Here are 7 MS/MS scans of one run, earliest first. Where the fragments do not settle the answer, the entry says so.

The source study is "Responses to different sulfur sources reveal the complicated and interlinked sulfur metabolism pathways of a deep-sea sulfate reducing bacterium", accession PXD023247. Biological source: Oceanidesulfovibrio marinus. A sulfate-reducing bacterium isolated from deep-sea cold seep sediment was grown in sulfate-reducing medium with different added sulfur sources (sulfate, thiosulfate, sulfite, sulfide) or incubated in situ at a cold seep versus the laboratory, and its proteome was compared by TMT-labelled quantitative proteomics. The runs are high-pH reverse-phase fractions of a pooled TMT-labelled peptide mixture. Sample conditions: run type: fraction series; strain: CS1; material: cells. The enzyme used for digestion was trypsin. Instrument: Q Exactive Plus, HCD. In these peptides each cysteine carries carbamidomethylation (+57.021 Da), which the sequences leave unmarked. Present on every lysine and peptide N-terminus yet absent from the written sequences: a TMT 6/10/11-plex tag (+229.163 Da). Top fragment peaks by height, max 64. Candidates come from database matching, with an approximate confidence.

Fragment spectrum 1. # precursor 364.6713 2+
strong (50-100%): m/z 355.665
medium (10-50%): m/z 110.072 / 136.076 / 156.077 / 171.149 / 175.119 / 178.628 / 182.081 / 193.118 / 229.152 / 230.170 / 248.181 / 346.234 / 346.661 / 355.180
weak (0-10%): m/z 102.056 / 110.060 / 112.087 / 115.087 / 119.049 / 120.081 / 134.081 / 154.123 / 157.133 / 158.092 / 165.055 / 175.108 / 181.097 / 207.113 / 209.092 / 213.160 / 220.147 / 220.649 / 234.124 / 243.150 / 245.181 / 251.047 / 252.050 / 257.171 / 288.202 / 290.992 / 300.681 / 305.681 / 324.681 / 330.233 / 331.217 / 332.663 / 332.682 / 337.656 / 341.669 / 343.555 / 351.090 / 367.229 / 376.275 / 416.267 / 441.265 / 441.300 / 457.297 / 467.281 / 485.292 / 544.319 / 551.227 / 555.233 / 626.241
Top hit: no reliable match

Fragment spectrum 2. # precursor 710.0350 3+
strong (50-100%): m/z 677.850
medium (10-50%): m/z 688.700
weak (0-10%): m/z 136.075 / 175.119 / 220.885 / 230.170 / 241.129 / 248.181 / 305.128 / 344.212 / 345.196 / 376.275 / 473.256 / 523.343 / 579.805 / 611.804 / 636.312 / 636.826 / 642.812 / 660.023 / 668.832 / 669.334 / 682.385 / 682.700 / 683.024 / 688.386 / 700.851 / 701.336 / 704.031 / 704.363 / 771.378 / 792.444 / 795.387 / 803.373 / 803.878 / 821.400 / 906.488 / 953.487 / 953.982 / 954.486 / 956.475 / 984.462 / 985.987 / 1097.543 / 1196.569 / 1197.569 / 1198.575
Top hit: DEM[+15.9949]KEDNGPDFK
Chance of being right: 0.90
Peak assignments: whole tag at 230.170; b(1)+ at 345.196; y(1)+ at 376.275; y(2)+ at 523.343; b(6)++ at 611.804; b(7)++ at 668.832; b(7)++ iso1 at 669.334; p-CH4SO+++ at 688.700; p-H2O+++ at 704.031; p-NH3+++ at 704.363; y(5)+ at 792.444; b(10)++ at 803.373; b(10)++ iso1 at 803.878; y(6)+ at 906.488

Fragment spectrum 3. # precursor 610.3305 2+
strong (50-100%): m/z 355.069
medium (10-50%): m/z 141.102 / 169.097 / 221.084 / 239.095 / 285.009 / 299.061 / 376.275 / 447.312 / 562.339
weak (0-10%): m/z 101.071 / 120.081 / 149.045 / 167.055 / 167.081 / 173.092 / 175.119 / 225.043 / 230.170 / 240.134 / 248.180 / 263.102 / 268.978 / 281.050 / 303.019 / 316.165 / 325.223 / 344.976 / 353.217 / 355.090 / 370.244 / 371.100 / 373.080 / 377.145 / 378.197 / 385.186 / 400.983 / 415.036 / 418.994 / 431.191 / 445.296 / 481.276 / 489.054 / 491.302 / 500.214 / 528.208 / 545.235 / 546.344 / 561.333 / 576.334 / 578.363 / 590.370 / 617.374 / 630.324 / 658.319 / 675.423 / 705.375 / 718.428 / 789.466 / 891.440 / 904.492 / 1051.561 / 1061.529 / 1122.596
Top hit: unassigned

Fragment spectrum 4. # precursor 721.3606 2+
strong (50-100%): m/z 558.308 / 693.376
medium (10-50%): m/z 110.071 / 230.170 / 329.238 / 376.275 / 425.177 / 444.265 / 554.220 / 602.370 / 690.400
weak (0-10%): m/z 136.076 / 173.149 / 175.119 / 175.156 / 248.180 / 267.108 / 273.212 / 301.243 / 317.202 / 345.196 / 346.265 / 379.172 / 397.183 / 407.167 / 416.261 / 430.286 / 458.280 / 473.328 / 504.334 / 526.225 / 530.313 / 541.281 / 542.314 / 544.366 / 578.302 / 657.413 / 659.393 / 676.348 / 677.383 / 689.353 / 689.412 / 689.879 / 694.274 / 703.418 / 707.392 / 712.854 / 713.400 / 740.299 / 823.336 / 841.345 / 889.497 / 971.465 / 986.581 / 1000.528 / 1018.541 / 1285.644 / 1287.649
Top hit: none found

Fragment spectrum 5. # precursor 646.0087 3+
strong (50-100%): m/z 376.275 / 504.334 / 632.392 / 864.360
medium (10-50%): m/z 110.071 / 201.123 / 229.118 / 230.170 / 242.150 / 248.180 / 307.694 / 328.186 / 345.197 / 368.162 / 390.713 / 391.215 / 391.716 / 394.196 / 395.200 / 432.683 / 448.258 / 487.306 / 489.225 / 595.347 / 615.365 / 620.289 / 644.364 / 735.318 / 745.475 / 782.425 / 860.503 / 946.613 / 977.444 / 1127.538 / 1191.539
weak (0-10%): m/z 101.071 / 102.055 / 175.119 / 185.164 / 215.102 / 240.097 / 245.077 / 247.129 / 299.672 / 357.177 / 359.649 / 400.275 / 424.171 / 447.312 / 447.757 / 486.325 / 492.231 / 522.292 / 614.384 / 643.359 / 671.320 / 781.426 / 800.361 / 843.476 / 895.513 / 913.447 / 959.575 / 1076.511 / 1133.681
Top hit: DM[+15.9949]QDELVDLQQK
Chance of being right: 0.99
Peak assignments: imm. Q at 101.071; imm. E at 102.055; internal DL-CO at 201.123; internal VD at 215.102; internal DL at 229.118; whole tag at 230.170; internal LQ at 242.150; internal DE at 245.077; internal LVD at 328.186; b(1)+ at 345.197; internal DLQ at 357.177; y(1)+ at 376.275; y(2)-H2O+ at 486.325; y(2)-NH3+ at 487.306; b(2)+ at 492.231; y(2)+ at 504.334; y(3)-H2O+ at 614.384; y(3)-NH3+ at 615.365; b(3)+ at 620.289; y(3)+ at 632.392; b(4)-CH4SO+ at 671.320; b(4)+ at 735.318; y(4)+ at 745.475; b(5)-CH4SO+ at 800.361; y(5)-NH3+ at 843.476; y(5)+ at 860.503; b(5)+ at 864.360; b(6)-CH4SO+ at 913.447; y(6)+ at 959.575; b(6)+ at 977.444; b(7)+ at 1076.511; b(8)-CH4SO+ at 1127.538; b(8)+ at 1191.539

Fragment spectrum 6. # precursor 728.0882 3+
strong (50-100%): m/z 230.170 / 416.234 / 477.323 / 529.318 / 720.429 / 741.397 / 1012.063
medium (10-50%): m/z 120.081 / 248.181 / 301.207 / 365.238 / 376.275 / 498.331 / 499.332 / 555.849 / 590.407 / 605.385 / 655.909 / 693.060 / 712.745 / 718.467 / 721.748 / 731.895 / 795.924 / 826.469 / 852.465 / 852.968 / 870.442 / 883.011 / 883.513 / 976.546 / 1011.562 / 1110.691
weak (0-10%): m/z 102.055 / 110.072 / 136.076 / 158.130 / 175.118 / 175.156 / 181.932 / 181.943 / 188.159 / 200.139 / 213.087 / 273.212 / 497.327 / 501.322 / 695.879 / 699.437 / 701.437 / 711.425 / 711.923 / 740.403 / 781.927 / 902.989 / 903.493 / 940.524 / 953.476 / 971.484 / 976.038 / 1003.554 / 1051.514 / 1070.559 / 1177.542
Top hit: no confident match

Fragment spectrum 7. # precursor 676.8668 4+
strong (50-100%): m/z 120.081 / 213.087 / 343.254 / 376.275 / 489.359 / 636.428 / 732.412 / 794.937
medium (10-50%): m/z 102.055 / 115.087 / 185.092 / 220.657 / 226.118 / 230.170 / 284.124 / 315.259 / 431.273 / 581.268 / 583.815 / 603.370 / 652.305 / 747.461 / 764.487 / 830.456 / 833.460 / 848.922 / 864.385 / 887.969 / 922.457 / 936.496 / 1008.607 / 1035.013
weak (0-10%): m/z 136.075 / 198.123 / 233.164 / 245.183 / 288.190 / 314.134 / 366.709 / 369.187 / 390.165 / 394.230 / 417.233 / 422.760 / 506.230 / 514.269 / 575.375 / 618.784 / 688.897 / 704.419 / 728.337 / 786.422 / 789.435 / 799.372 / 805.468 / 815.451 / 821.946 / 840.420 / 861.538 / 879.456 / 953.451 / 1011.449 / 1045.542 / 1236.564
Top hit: IPYETPDAPDRPDFPQFLK
Chance of being right: 0.99
Peak assignments: imm. E at 102.055; imm. F at 120.081; imm. Y at 136.075; internal PD-CO at 185.092; internal PQ-CO at 198.123; internal PD at 213.087; internal PQ at 226.118; whole tag at 230.170; y(2)++ at 245.183; internal PDA at 284.124; internal TPD at 314.134; a(1)+ at 315.259; b(1)+ at 343.254; internal PDR at 369.187; y(1)+ at 376.275; internal PYE at 390.165; y(5)-NH3++ at 422.760; y(5)++ at 431.273; y(2)+ at 489.359; a(3)+ at 575.375; internal PDRPD at 581.268; b(3)+ at 603.370; y(3)+ at 636.428; internal PDAPDR at 652.305; y(9)++ at 688.897; a(4)+ at 704.419; internal PDRPDF at 728.337; b(4)+ at 732.412; y(4)-NH3+ at 747.461; y(4)+ at 764.487; y(11)-NH3++ at 786.422; y(11)++ at 794.937; a(5)+ at 805.468; b(5)-H2O+ at 815.451; y(12)-NH3++ at 821.946; y(12)++ at 830.456; b(5)+ at 833.460; b(13)++ at 848.922; y(5)+ at 861.538; y(13)-NH3++ at 879.456; y(13)++ at 887.969; b(14)++ at 922.457; y(14)++ at 936.496; y(6)+ at 1008.607; b(16)++ at 1035.013; b(7)+ at 1045.542